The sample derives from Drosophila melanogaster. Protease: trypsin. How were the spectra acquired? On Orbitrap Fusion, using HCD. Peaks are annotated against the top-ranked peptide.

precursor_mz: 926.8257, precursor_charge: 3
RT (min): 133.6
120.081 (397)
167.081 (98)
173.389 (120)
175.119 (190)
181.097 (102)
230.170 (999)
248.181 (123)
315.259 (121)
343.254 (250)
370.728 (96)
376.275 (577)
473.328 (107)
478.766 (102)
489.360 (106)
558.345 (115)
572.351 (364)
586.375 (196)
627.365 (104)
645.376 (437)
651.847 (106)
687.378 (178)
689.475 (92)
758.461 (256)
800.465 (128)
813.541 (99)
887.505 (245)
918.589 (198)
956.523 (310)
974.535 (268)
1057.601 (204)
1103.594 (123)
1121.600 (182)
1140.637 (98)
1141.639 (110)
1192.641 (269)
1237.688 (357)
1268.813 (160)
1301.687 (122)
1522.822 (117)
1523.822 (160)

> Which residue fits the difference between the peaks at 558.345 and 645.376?
That is a gap of 87.031, so it matches serine (S) (residue mass 87.032).

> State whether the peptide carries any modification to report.
Yes. Modification entry: a TMT 6/10/11-plex tag on the N-terminus and oxidation on M14.

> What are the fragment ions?
* 175.119 = y1
* 572.351 = y5
* 687.378 = y6
* 800.465 = y7
* 1057.601 = y10
* 1301.687 = y12
* 343.254 = b1
* 558.345 = b3
* 645.376 = b4
* 758.461 = b5
* 887.505 = b6
* 974.535 = b7
* 1121.600 = b8
* 1192.641 = b9
* 1140.637 = y11-CH4SO
* 1237.688 = y12-CH4SO
* 1522.822 = y15-CH4SO
* 627.365 = b4-H2O
* 956.523 = b7-H2O
* 1103.594 = b8-H2O
* 315.259 = a1
* 120.081 = imm. F
* 230.170 = whole tag
* 1141.639 = y11-CH4SO iso1
* 1523.822 = y15-CH4SO iso1

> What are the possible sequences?
1. [+229.1629]-LTNSIESFAPSTPM[+15.9949]GSLLDALNVR: 0.99

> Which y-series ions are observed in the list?
y1, y5, y6, y7, y10 and y12.